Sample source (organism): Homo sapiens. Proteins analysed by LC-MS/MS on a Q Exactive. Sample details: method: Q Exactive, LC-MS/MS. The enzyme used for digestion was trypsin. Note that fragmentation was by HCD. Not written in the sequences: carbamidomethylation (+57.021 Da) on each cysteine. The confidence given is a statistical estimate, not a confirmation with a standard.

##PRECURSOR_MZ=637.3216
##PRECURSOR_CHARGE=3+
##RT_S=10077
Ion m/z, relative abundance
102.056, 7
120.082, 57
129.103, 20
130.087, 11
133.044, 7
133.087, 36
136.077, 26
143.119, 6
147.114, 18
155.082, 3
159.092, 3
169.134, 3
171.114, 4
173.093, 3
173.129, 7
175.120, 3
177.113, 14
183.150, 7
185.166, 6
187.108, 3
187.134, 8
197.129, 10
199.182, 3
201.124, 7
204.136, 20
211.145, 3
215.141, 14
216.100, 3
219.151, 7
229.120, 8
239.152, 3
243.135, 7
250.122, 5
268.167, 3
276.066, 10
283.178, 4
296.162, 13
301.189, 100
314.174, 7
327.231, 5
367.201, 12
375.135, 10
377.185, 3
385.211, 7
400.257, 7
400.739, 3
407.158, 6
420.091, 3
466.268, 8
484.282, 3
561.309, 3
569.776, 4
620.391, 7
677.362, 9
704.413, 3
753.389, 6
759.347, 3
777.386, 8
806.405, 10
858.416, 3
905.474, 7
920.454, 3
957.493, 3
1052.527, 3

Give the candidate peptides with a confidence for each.
ELAAVCDVFVENYVPGK (confident)

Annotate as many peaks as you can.
301.189: y3; 120.082: imm F; 136.077: imm Y; 129.103: y1-H2O; 204.136: y2; 147.114: y1; 215.141: a2; 296.162: b3-H2O; 367.201: b4-H2O; 130.087: y1-NH3; 375.135: int(VCD); 197.129: int(VP); 806.405: y7; 276.066: int(CD); 677.362: y6; 229.120: int(VE); 466.268: b5-H2O; 243.135: b2; 905.474: y8; 102.056: a1; 400.257: y4; 201.124: int(VE-CO); 133.044: imm C(cam); 385.211: b4; 314.174: b3; 407.158: int(ENY); 143.119: int(AV-CO); 283.178: y3-H2O; 171.114: int(AV); 169.134: int(VP-CO); 187.108: y2-NH3; 1052.527: y9; 759.347: b7; 484.282: b5; 858.416: b8; 155.082: int(PG); 377.185: int(NYV)

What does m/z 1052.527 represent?
mz=1052.527; ion=y9; description=the last 9 residues (FVENYVPGK), charge 1+

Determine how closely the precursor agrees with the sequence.
By calculation the m/z is 637.3170, which means an error of +7.2 ppm.

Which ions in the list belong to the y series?
y1, y2, y3, y4, y6, y7, y8 and y9.

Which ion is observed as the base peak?
The peak at m/z 301.189 comes from y3, that is, the last 3 residues (PGK), charge 1+.